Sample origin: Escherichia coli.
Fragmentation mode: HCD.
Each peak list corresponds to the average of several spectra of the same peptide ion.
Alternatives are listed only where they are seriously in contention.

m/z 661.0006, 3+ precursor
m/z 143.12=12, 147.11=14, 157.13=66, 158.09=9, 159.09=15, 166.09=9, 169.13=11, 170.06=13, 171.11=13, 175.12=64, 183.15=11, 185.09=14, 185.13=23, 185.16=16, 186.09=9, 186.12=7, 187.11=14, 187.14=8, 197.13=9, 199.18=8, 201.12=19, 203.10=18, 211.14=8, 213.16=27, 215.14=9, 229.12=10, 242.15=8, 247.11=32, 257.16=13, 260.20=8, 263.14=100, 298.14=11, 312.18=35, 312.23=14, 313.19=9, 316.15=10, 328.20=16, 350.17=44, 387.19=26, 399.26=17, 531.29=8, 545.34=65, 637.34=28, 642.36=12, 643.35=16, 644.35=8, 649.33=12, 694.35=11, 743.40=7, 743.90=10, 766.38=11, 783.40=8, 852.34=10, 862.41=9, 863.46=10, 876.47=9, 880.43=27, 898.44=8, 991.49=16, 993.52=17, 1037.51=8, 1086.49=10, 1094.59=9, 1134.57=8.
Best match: AITETTEQ[+0.9840]LINEPLDHR
Match probability: 90%
PTMs: deamidation on Q8; Calculated mass: 1979.9800 Da; Bonds covered: 7 of 16; Protein's organism: Escherichia coli; Order not shown by the fragments: A1-I2, T3-L9, P13-D15
Assigned peaks:
m/z 143.12=12 <n/a>, 147.11=14 <n/a>, 157.13=66 <a2>, 158.09=9 <y1-NH3>, 159.09=15 <n/a>, 166.09=9 <n/a>, 169.13=11 <n/a>, 170.06=13 <n/a>, 171.11=13 <n/a>, 175.12=64 <y1>, 183.15=11 <n/a>, 185.09=14 <n/a>, 185.13=23 <b2>, 185.16=16 <n/a>, 186.09=9 <n/a>, 186.12=7 <n/a>, 187.11=14 <n/a>, 187.14=8 <n/a>, 197.13=9 <n/a>, 199.18=8 <n/a>, 201.12=19 <n/a>, 203.10=18 <n/a>, 211.14=8 <n/a>, 213.16=27 <n/a>, 215.14=9 <n/a>, 229.12=10 <n/a>, 242.15=8 <n/a>, 247.11=32 <n/a>, 257.16=13 <n/a>, 260.20=8 <n/a>, 263.14=100 <n/a>, 298.14=11 <n/a>, 312.18=35 <y2>, 312.23=14 <n/a>, 313.19=9 <y2 isotope>, 316.15=10 <n/a>, 328.20=16 <n/a>, 350.17=44 <n/a>, 387.19=26 <n/a>, 399.26=17 <n/a>, 531.29=8 <n/a>, 545.34=65 <n/a>, 637.34=28 <y5>, 642.36=12 <n/a>, 643.35=16 <n/a>, 644.35=8 <n/a>, 649.33=12 <n/a>, 694.35=11 <n/a>, 743.40=7 <n/a>, 743.90=10 <n/a>, 766.38=11 <y6>, 783.40=8 <n/a>, 852.34=10 <n/a>, 862.41=9 <y7-H2O>, 863.46=10 <n/a>, 876.47=9 <n/a>, 880.43=27 <y7>, 898.44=8 <n/a>, 991.49=16 <n/a>, 993.52=17 <y8>, 1037.51=8 <n/a>, 1086.49=10 <n/a>, 1094.59=9 <n/a>, 1134.57=8 <n/a>.